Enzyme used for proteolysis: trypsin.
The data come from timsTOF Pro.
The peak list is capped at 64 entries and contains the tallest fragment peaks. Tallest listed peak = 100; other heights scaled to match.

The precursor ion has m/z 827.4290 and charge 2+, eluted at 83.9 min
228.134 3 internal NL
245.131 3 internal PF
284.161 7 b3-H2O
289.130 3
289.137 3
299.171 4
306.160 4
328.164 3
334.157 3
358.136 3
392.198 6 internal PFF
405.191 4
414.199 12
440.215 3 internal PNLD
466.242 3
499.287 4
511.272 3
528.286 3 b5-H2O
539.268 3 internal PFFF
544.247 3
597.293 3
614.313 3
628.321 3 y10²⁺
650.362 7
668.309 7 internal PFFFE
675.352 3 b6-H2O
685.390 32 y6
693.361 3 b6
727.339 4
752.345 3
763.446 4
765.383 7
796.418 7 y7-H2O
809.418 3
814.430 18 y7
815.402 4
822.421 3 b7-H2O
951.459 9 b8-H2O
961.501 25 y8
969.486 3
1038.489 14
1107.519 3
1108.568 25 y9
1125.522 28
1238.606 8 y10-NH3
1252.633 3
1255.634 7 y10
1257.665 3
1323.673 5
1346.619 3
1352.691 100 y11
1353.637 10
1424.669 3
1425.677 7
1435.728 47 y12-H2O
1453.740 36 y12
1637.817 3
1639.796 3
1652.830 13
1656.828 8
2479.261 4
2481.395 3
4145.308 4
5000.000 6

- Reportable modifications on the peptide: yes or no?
  No modification to report.

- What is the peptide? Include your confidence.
  ISTPFFFEPNLDVK (confidence 0.99)

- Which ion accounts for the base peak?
  m/z: 1352.691 | Ion: y11 | Description: the last 11 residues (PFFFEPNLDVK), charge 1+

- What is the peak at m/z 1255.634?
  The peak at m/z 1255.634 comes from y10, that is, the last 10 residues (FFFEPNLDVK), charge 1+.

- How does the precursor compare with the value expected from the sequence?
  Against the calculated m/z of 827.4298, the error is -0.9 ppm.